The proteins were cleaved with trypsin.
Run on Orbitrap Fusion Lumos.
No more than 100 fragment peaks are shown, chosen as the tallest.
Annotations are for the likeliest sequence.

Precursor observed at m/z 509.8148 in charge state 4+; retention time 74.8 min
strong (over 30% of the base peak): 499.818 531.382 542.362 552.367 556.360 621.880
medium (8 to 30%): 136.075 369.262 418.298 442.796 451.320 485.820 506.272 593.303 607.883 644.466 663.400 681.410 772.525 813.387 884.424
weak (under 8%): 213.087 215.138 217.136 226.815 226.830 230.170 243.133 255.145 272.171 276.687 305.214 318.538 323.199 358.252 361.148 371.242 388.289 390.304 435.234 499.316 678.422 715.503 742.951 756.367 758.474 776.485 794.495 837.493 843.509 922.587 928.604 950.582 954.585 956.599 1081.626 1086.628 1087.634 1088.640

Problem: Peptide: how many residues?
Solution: Number of residues: 9.

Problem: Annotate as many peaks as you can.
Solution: 451.320 -> y1 +K[TMTpro], 552.367 -> y2 +T, 276.687 -> y2++, 681.410 -> y3 +E, 794.495 -> y4 +L, 369.262 -> b1++ +[TMTpro]-K[TMTpro], 442.796 -> b2++ +F, 499.818 -> b3++ +N, 556.360 -> b4++ +L, 621.880 -> b5++ +M, 678.422 -> b6++ +L, 663.400 -> y3-H2O, 776.485 -> y4-H2O, 215.138 -> internal-LE-CO, 243.133 -> internal-LE, 305.214 -> whole tag

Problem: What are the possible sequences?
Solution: [TMTpro]-K[TMTpro]FNLMLETK[TMTpro] [99%]
Probable co-eluting peptide: [TMTpro]-LIIAGYSAYPR (3+, m/z 509.97): 272.171 -> y2, 435.234 -> y3, 506.272 -> y4, 531.382 -> b2, 593.303 -> y5, 644.466 -> b3, 715.503 -> b4, 756.367 -> y6, 772.525 -> b5, 813.387 -> y7, 884.424 -> y8